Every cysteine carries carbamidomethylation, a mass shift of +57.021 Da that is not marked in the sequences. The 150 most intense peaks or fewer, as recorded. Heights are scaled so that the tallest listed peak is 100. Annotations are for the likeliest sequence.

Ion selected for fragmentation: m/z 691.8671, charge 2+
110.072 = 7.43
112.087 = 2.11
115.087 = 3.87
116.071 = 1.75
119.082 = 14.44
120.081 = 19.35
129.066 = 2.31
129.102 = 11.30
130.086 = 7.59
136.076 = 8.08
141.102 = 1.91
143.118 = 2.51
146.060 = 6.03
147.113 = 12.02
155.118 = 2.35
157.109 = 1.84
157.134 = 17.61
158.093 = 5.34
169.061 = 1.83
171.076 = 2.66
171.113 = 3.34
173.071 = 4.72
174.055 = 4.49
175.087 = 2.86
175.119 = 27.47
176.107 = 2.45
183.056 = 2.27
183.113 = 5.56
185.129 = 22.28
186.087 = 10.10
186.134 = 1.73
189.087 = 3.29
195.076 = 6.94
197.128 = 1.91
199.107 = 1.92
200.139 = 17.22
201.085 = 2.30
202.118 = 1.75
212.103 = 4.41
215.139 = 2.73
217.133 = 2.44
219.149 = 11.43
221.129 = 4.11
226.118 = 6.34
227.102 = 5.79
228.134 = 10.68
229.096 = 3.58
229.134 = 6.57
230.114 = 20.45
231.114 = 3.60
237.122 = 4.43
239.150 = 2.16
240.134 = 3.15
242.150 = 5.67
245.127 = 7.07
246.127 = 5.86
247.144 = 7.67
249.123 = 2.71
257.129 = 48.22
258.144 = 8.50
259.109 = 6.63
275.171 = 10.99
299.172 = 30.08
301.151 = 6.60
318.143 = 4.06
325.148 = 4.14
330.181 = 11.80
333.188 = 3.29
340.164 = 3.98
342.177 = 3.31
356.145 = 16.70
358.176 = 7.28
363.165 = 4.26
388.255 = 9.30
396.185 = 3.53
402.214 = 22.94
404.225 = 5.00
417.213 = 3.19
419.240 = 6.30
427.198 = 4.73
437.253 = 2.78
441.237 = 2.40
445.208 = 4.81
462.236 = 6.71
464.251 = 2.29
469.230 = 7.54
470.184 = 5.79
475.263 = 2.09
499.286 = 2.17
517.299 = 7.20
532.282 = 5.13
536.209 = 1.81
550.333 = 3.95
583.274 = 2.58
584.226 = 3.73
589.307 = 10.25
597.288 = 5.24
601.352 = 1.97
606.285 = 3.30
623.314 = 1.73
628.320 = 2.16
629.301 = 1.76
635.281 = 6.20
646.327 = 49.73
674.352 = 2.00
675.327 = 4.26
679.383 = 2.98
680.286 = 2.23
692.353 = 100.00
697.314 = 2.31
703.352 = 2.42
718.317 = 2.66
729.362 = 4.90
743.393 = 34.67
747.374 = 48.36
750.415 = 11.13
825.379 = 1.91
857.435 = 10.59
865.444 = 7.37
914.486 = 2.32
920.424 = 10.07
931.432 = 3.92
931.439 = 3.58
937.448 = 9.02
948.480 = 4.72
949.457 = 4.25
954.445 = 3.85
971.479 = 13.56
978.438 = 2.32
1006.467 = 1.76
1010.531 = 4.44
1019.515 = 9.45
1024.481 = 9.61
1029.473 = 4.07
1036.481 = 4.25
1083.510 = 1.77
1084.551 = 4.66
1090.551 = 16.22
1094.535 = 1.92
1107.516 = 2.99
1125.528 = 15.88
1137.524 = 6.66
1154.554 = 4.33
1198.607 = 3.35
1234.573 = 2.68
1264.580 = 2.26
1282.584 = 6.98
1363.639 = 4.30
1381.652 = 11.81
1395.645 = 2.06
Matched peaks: y1 +K 147.11, y2 +Q 275.17, y3 +I 388.26, y4 +E 517.30, y6 +PE 743.39, y7 +N 857.44, y8 +N 971.48, y10 +NL 1198.61, b2 +IA 185.13, b3 +N 299.17, y1-H2O 129.10, y1-NH3 130.09, y2-NH3 258.14, y4-H2O 499.29, y8-NH3 954.45, b6-NH3 623.31, b10-H2O 1090.55, a2 157.13, int NLN 342.18, int PEE 356.15, int PEEI 469.23, int NPEE 470.18, int PEEIQ 597.29, b2 13C 186.13
Peptide: IANLNNPEEIQK (99%)
PTMs: none; Chemical formula: C59H99N17O21; Error: -0.4 ppm; Explained intensity: 23%; Backbone bonds with an ion: 9 of 11; Observed mass: 1381.720 Da; Residues the ladder does not order: I1-A2, P7-E8

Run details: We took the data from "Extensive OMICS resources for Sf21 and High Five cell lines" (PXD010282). The study covers Spodoptera frugiperda and Trichoplusia ni. Conditions of this sample: strain: Sf21; material: cells; extract: tryptic peptides, high pH reversed-phase prefractionated; method: MaxQuant Andromeda peak list, HCD FTMS. Peptides were generated by digestion with trypsin. Fragment peaks have been charge-reduced to 1+ wherever their charge could be determined.